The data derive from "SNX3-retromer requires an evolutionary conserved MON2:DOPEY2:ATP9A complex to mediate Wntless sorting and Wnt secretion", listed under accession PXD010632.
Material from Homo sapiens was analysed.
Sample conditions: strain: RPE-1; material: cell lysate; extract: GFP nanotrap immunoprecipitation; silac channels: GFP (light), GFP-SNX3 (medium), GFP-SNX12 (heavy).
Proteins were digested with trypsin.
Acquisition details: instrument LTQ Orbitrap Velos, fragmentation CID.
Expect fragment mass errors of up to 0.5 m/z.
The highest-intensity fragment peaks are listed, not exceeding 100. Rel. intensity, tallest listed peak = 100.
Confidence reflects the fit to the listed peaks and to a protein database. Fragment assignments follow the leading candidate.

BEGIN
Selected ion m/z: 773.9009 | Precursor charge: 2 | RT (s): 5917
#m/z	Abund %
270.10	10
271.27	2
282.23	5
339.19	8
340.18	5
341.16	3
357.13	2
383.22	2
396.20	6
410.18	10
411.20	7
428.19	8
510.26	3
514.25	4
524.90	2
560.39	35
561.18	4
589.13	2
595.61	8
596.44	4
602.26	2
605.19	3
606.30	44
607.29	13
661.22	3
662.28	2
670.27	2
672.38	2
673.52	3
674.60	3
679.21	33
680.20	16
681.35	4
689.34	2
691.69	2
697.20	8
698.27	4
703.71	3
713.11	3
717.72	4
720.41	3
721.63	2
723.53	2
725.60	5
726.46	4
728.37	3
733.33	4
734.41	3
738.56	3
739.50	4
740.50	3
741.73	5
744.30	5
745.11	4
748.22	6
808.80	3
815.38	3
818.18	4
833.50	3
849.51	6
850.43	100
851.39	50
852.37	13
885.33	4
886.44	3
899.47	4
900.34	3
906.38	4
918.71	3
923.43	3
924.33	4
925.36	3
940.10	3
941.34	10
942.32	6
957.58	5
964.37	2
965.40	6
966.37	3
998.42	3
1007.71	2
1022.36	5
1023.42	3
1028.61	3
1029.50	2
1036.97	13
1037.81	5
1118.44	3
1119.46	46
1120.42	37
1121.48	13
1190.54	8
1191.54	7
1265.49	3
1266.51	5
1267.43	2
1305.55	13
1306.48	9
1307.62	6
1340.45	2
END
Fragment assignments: y7 at 850.43, y7 13C at 851.39, y10 at 1119.46, y5 at 606.30, y10 13C at 1120.42, y10^2 at 560.39, b7-H2O at 679.21, y12 at 1305.55, y5 13C at 607.29, b4-H2O at 410.18, b9 at 941.34, y12 13C at 1306.48, y11^2 at 595.61, y11 at 1190.54, b7 at 697.20, b4 at 428.19, y11 13C at 1191.54, y8 at 965.40, b9 13C at 942.32, y3 at 396.20, y9 at 1022.36, y2 at 282.23, b9-NH3 at 924.33, b7 13C at 698.27, b9-H2O at 923.43, b12 at 1265.49, y9 13C at 1023.42, y8 13C at 966.37, b3 at 357.13
Peptide candidates:
  QIDAPGDPFPLNPR[Label:13C(6)15N(4)]: very strong, 99%
PTMs: a heavy SILAC label on R14
Chemical formula: C63[13C]6H105N15[15N]4O21
Mass error: +3.7 ppm
Bond coverage: 9 of 13
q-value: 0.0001
Source protein: Pre-rRNA-processing protein TSR1 homolog (TSR1, Q2NL82)
Residues: 301-314
Order taken from the database: Q1-I2, P8-F9, P10-L11, P13-R14